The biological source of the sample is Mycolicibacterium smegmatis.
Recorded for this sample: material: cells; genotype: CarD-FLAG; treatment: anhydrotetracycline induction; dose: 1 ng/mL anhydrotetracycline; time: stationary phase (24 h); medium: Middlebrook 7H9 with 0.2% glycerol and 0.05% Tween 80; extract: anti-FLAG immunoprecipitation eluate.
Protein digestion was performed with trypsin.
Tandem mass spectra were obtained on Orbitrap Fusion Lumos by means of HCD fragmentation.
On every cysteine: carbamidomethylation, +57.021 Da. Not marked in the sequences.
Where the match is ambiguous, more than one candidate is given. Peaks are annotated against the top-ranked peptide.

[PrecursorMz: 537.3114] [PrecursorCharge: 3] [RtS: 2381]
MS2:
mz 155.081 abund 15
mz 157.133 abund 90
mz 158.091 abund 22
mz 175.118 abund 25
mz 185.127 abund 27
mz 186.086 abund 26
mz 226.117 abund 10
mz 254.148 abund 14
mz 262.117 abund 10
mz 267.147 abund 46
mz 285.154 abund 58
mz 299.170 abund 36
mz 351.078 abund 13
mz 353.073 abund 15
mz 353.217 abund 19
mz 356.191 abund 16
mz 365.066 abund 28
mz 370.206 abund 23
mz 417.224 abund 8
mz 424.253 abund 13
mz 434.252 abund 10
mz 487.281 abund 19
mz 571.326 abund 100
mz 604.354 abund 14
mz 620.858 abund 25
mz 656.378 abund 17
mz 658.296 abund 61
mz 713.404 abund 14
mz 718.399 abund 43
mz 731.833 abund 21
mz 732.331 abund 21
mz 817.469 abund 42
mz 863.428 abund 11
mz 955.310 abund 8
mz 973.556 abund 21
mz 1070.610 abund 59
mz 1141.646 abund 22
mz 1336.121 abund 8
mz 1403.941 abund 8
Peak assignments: 175.118 = y1; 434.252 = y3; 604.354 = y5; 718.399 = y6; 817.469 = y7; 973.556 = y9; 487.281 = y9 2+; 1070.610 = y10; 1141.646 = y11; 571.326 = y11 2+; 620.858 = y12 2+; 656.378 = y13 2+; 713.404 = y14 2+; 185.127 = b2; 299.170 = b3; 370.206 = b4; 158.091 = y1-NH3; 417.224 = y3-NH3; 157.133 = a2; 155.081 = internal PG; 186.086 = internal NA; 226.117 = internal APG; 254.148 = internal PGV; 285.154 = internal NAV; 353.217 = internal PGVV; 356.191 = internal NAVA
Top hit: ALNAVAPGVVNAVMKR (0.99)
Bonds covered: 11 of 15
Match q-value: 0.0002
Organism: Mycolicibacterium smegmatis